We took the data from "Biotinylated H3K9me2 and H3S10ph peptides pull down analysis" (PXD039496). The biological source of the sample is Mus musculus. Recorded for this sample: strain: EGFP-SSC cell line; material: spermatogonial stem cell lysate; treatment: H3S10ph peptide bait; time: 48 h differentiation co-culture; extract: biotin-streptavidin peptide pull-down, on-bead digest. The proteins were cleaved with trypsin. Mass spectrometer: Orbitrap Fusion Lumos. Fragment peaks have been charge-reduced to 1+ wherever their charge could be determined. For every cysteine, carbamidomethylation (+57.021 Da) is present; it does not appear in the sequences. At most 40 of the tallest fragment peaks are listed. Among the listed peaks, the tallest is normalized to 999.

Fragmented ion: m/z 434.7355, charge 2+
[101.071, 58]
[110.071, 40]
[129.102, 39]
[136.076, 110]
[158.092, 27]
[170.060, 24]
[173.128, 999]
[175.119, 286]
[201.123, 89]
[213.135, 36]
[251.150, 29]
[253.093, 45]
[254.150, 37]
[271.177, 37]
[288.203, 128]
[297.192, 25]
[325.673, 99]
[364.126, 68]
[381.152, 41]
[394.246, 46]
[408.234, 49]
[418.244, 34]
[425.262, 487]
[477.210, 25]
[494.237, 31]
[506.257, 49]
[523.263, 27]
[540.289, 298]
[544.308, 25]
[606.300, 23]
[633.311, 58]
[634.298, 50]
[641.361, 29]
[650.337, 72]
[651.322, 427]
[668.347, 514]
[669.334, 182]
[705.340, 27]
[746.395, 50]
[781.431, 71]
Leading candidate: SIENHIR
Confidence in the match: 0.98
Calculated monoisotopic mass: 867.4563 Da; Precursor error: +0.2 ppm; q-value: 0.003; Measured neutral mass: 867.456 Da; Peptide ends: one end was not made by the enzyme
Peak labels:
110.07 imm(H)
158.09 y(1)-NH3
173.13 a(2)
175.12 y(1)
201.12 b(2)
251.15 int(HI)
271.18 y(2)-NH3
288.20 y(2)
325.67 y(5)-H2O(2+)
381.15 int(ENH)
408.23 y(3)-NH3
425.26 y(3)
494.24 int(IENH)
650.34 y(5)-H2O
651.32 y(5)-NH3
668.35 y(5)
781.43 y(6)